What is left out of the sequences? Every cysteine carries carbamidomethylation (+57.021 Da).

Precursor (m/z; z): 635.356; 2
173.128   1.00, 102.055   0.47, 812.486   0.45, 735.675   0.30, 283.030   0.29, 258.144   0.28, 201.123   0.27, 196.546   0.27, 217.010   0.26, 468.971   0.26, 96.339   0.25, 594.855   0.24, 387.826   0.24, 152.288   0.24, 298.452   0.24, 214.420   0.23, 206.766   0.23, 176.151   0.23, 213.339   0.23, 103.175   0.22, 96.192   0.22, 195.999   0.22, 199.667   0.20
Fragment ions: 173.128 (a2) | 102.055 (immonium E) | 812.486 (y7) | 258.144 (b3) | 201.123 (b2)
Matches:
#1 SLGAEPLEVNLK (0.90)
PTMs: none; Share of listed intensity explained: 36%; Source protein: NAD(P) transhydrogenase, mitochondrial (NNT, A0A671Y162); Position in protein: 269-280; Species: Sparus aurata; Residues the ladder does not order: S1-L2, A4-E5, P6-K12

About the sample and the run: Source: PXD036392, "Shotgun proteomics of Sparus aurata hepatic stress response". Source organism: Sparus aurata. Proteins were digested with trypsin. Spectra from Q Exactive.